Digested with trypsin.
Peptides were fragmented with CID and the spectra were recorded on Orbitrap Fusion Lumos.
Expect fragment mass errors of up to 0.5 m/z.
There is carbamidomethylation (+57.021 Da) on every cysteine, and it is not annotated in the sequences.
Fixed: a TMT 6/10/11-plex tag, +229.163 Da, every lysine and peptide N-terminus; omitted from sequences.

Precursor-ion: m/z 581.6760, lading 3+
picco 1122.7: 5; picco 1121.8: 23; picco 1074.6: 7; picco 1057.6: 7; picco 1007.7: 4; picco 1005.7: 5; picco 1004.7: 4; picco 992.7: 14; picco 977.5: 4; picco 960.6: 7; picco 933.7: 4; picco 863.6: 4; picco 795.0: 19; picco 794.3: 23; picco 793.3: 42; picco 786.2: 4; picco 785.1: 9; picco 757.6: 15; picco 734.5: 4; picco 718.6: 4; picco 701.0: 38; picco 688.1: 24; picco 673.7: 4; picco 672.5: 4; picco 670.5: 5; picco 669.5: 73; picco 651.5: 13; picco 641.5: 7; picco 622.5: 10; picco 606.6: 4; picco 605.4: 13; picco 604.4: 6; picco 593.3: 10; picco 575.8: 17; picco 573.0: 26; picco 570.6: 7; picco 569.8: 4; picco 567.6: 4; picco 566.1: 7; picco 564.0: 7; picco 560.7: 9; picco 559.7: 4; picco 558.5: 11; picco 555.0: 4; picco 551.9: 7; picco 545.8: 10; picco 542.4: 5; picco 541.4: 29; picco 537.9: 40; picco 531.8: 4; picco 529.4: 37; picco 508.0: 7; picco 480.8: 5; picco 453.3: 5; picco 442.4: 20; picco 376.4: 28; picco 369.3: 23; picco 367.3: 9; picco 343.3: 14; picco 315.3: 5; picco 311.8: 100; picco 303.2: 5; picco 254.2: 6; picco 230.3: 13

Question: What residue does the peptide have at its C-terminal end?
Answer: Arginine, R.

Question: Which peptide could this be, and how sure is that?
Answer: {"IVVQPPEEPRPPR": 0.99}

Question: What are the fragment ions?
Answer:
ion	m/z
y3	369.3
y5	622.5
y5^2	311.8
y6^2	376.4
y8	977.5
y9	1074.6
y9^2	537.9
y12^2	701.0
b1	343.3
b2	442.4
b3	541.4
b4	669.5
b7	992.7
b8	1121.8
b10^2	688.1
b12^2	785.1
y2-H2O	254.2
y5-H2O	604.4
y5-NH3	605.4
y6-NH3	734.5
y6-H2O^2	367.3
y8-NH3	960.6
y9-NH3	1057.6
a1	315.3
a4	641.5
y11^2 or b4-H2O	651.5
p-H2O^3	575.8
b3 iso1	542.4
y5-NH3 iso1	606.6
b4 iso1	670.5
b8 iso1	1122.7

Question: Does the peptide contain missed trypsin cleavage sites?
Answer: It has none.

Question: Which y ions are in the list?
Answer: y3, y5, y6, y8, y9 and y12.

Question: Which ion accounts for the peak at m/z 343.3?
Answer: m/z 343.3 = b1; the first residue (I), charge 1+.